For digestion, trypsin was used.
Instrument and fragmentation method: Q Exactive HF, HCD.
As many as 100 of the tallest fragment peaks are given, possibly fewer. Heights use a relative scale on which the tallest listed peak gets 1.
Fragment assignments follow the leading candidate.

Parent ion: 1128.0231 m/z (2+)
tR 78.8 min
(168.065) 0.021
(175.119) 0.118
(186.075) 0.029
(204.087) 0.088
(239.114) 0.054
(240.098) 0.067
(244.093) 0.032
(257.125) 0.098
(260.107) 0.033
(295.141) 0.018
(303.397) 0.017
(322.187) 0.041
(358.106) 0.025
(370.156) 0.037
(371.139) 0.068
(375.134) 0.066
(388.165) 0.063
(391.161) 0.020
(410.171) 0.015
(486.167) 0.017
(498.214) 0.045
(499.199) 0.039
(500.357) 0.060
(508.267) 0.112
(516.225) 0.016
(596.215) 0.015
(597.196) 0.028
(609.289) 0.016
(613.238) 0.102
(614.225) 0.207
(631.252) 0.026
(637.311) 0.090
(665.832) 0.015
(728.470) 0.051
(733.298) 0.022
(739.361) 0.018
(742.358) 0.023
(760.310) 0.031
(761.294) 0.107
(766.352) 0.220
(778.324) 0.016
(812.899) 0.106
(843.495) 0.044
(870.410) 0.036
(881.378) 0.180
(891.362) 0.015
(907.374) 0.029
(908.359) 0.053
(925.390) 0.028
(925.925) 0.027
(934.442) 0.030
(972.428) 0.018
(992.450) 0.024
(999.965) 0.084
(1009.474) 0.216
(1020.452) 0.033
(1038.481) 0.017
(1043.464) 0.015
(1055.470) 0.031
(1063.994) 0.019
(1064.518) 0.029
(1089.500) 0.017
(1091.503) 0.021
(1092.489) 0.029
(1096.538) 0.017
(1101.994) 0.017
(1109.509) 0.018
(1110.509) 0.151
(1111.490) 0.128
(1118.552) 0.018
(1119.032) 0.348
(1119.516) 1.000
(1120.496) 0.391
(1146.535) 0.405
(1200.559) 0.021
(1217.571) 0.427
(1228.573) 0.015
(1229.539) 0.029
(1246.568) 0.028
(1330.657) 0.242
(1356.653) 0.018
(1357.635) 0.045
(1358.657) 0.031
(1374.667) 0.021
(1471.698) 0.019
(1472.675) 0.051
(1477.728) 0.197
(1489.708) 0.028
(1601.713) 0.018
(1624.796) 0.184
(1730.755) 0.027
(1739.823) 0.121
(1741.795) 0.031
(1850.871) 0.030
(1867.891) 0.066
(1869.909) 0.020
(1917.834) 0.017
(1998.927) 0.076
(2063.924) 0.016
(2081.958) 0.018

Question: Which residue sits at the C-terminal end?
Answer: That is arginine (R).

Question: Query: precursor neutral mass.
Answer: In daltons, 2254.032, from (m/z − 1.00728) × 2.

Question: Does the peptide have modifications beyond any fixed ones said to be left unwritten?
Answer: No, none to report.

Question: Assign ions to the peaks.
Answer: y1 (175.119), y2 (322.187), y3 (508.267), y4 (637.311), y5 (766.352), y6 (881.378), y7 (1009.474), y8 (1146.535), y9 (1217.571), y9++ (609.289), y10 (1330.657), y10++ (665.832), y11 (1477.728), y11++ (739.361), y12 (1624.796), y12++ (812.899), y13 (1739.823), y13++ (870.410), y14 (1867.891), y14++ (934.442), y15 (1998.927), y15++ (999.965), y16++ (1063.994), b2 (257.125), b3 (388.165), b4 (516.225), b5 (631.252), b6 (778.324), b7 (925.390), b8 (1038.481), b9 (1109.509), b10 (1246.568), b11 (1374.667), y7-NH3 (992.450), y14-NH3++ (925.925), y16-NH3++ (1055.470), b2-H2O (239.114), b2-NH3 (240.098), b3-H2O (370.156), b3-NH3 (371.139), b4-H2O (498.214), b4-NH3 (499.199), b5-H2O (613.238), b5-NH3 (614.225), b6-H2O (760.310), b6-NH3 (761.294), b7-H2O (907.374), b7-NH3 (908.359), b9-H2O (1091.503), b9-NH3 (1092.489), b10-NH3 (1229.539), b11-H2O (1356.653), b11-NH3 (1357.635), b12-NH3 (1472.675), b13-NH3 (1601.713), b14-NH3 (1730.755), precursor-NH3++ (1119.516), int(QD) (244.093), int(QM) (260.107), int(MQD) (375.134), int(QDF) (391.161), int(DFF) (410.171)

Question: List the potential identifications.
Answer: QQMQDFFLAHKDEEWFR - high, 99%

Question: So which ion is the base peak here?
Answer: Peak at m/z 1119.516, assigned precursor-NH3++: the whole peptide after loss of ammonia.

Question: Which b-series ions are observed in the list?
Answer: b2, b3, b4, b5, b6, b7, b8, b9, b10 and b11.